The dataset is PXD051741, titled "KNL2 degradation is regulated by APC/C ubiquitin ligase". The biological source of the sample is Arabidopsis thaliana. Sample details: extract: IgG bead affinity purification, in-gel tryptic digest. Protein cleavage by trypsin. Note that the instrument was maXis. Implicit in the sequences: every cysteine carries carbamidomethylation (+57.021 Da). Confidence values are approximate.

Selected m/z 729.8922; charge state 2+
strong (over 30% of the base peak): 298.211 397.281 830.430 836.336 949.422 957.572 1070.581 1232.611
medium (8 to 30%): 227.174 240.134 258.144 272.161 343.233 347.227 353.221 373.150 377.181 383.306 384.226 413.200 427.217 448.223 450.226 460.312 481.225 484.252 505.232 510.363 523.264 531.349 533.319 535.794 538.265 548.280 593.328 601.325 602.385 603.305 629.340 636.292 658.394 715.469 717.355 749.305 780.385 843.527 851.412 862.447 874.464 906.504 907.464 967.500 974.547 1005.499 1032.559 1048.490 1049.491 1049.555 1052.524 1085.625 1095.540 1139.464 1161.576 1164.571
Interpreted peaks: 505.23 y4, 749.31 y6 +ED, 836.34 y7 +S, 949.42 y8 +L, 1048.49 y9 +V, 1161.58 y10 +L, 1232.61 y11 +A, 227.17 b2 +IL, 298.21 b3 +A, 510.36 b5 +LV, 397.28 internal LALV
Proposed peptides:
#1 ILALVLSEDDNTR, firm, 99%
Mass error: -1.9 ppm | Precursor neutral mass: 1457.770 Da | Specificity: one end was not made by the enzyme | Order not fixed by the main ion series: E8-D9, D10-R13